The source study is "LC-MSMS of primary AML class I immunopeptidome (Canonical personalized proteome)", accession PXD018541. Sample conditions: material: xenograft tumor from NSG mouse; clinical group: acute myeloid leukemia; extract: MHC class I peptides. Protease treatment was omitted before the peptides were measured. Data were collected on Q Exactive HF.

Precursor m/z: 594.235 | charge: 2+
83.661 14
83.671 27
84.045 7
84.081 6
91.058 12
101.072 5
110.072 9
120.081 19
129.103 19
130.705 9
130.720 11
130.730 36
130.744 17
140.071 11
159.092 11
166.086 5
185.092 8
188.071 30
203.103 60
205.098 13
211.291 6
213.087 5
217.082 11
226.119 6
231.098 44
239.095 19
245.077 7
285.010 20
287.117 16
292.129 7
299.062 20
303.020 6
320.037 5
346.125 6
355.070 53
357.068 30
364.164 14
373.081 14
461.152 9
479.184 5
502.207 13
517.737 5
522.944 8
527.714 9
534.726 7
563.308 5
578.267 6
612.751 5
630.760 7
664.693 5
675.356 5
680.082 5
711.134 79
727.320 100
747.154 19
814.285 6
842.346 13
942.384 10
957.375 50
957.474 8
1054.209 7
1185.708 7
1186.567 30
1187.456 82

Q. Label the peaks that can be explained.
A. y2 at 287.12; y4 at 502.21; y6 at 727.32; y6 2+ at 364.16; y7 at 842.35; y8 at 957.38; b2 at 231.10; b3 at 346.13; b4 at 461.15; b2-H2O at 213.09; a2 at 203.10; PQSQH internal at 578.27; imm. E-H2O at 84.05; imm. Q at 101.07; imm. H at 110.07

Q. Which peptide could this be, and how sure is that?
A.
1. TEDDPQSQHM (prob. 99%)

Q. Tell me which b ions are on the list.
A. b2, b3 and b4.

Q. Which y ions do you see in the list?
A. y2, y4, y6, y7 and y8.

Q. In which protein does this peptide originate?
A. Cytoskeleton-associated protein 2 (CKAP2, Q8WWK9), residues 133 to 142.